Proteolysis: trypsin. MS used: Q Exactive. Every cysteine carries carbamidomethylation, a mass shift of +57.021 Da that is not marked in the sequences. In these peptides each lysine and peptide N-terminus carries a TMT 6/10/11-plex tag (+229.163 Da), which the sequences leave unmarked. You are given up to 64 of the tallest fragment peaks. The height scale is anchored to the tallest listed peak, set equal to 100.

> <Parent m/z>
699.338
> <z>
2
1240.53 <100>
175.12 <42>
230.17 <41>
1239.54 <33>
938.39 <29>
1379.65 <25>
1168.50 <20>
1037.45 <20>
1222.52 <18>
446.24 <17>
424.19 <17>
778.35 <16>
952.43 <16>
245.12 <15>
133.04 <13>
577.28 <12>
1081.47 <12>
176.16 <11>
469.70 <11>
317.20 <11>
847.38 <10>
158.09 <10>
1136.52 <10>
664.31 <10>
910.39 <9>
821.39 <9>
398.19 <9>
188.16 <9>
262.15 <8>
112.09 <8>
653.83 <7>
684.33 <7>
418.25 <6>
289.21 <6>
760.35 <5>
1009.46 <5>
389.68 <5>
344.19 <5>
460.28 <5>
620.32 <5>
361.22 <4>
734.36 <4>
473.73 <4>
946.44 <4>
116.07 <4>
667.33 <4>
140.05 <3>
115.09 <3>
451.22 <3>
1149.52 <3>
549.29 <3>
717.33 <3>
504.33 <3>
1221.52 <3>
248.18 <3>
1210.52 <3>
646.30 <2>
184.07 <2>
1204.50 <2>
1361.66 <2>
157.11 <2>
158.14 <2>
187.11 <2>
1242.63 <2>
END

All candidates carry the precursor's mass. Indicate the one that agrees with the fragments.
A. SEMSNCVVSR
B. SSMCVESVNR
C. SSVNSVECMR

SEMSNCVVSR, labeled A. Match counts for b and y ions: 17 for A, 3 for B and 3 for C.

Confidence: 99%
Fragment matches: 175.12 y1, 262.15 y2, 361.22 y3, 460.28 y4, 620.32 y5, 734.36 y6, 821.39 y7, 952.43 y8, 1081.47 y9, 317.20 b1, 446.24 b2, 577.28 b3, 664.31 b4, 778.35 b5, 938.39 b6, 1037.45 b7, 1136.52 b8, 157.11 y1-H2O, 158.09 y1-NH3, 245.12 y2-NH3, 344.19 y3-NH3, 717.33 y6-NH3, 646.30 b4-H2O, 760.35 b5-H2O, 289.21 a1, 418.25 a2, 549.29 a3, 910.39 a6, 1009.46 a7, 187.11 int(VS), 112.09 imm. R-NH3, 133.04 imm. C(cam), 230.17 cleaved tag